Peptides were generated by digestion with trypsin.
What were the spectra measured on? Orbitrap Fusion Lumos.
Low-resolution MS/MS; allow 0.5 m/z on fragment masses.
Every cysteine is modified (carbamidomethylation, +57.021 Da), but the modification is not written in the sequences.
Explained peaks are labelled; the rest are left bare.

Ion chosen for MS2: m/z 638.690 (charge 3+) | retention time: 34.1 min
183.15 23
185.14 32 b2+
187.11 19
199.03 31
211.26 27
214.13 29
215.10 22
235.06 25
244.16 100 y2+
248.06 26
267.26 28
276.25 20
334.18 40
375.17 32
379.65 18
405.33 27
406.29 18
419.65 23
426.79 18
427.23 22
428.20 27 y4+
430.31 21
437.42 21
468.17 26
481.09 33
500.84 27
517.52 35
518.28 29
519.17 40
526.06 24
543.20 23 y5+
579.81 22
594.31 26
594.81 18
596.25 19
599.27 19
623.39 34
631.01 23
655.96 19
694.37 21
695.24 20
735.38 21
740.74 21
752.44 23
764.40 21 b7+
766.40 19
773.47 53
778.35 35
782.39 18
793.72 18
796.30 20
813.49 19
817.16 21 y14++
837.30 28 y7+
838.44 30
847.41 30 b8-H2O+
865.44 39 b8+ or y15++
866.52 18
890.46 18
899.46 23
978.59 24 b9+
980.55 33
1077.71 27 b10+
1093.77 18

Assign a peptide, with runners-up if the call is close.
#1 IAPHVVFTLVFM(ox)DALPK | firm, 99%

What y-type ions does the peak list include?
y2, y4, y5, y7 and y14.

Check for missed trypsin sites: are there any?
Missed cleavages: none.